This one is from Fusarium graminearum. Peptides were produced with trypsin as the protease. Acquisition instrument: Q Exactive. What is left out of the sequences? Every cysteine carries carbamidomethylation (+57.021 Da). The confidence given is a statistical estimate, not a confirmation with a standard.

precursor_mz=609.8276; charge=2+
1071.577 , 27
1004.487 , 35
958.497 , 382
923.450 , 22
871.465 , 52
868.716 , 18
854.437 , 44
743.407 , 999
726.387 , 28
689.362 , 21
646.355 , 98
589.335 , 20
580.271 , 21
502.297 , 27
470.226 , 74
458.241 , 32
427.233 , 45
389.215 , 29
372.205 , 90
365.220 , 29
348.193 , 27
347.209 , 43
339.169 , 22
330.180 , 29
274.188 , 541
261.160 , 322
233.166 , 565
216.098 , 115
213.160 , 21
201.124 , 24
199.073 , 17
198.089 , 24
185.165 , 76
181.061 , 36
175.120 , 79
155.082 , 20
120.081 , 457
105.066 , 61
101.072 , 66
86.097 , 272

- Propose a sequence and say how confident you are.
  {"FLSQPGSLDVR": "99%"}

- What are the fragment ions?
  y1 175.120, y2 274.188, y3 389.215, y4 502.297, y5 589.335, y6 646.355, y7 743.407, y7++ 372.205, y8 871.465, y9 958.497, y10 1071.577, b2 261.160, b3 348.193, y7-NH3 726.387, y8-NH3 854.437, y8-H2O++ 427.233, b3-H2O 330.180, b4-H2O 458.241, a2 233.166, internal-PG 155.082, internal-SQ-H2O 198.089, internal-LS 201.124, internal-SQ 216.098, internal-PGSLD 470.226, imm L/I 86.097, imm Q 101.072, imm F 120.081

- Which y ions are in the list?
  y1, y2, y3, y4, y5, y6, y7, y8, y9 and y10.

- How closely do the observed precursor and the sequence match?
  Theoretical m/z = 609.8275, thus error = +0.2 ppm.

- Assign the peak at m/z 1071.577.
  The m/z 1071.577 peak is y10, meaning the last 10 residues (LSQPGSLDVR), charge 1+.

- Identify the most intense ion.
  That peak, m/z 743.407, is y7: the last 7 residues (PGSLDVR), charge 1+.